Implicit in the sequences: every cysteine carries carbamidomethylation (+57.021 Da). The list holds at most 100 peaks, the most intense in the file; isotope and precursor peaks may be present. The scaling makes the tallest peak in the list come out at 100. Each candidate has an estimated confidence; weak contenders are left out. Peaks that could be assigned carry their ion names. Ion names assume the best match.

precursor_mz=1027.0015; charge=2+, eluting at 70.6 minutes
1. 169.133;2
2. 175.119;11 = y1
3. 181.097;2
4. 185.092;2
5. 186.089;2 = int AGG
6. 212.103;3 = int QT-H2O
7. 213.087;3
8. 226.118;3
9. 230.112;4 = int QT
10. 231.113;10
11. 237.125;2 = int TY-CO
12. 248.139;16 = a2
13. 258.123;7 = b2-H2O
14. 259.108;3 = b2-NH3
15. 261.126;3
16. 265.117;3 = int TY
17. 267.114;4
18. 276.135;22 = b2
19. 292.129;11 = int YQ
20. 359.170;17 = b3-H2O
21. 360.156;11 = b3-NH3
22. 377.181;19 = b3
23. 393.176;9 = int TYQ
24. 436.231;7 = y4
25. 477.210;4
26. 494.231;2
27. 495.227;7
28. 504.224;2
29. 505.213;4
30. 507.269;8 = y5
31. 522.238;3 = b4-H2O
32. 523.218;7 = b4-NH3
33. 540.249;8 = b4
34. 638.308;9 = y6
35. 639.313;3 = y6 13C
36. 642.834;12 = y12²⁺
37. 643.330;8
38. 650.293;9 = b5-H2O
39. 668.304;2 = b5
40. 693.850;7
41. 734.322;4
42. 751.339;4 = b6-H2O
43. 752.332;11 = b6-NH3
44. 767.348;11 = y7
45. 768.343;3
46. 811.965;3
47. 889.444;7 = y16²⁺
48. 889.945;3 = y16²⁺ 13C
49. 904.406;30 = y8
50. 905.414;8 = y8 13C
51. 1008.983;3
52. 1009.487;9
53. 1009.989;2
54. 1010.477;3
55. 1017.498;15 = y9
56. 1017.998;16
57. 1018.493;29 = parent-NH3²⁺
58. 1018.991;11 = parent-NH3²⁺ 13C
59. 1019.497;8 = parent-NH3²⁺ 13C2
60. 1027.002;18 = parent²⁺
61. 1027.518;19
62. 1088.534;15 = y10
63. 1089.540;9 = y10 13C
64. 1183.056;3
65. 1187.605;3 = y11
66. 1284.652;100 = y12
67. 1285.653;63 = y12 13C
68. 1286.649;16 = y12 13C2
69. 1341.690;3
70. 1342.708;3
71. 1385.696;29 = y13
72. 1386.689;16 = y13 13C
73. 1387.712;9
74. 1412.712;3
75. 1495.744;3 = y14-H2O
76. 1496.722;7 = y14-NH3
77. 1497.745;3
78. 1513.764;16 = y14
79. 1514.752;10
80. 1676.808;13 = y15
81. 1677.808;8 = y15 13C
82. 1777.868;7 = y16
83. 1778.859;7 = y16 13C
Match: QFTYQTPVALHEMAGGFR
Reliability: very strong
PTMs: none
Calculated mass: 2051.9887 Da
Mass error: -0.1 ppm
Matched intensity: 81%
Backbone bonds with an ion: 14 of 17
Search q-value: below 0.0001
Source protein: DUF2378 family protein (MXAN_0658, Q1DEJ7)
Protein's organism: Myxococcus xanthus
Measured neutral mass: 2051.988 Da
Stretches of unproven order: Q1-F2, G15-F17

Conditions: The sample is from Myxococcus xanthus DK 1622. The sample: strain: DK1622 derivative. Proteolytic enzyme: trypsin. Instrument of acquisition: Q Exactive.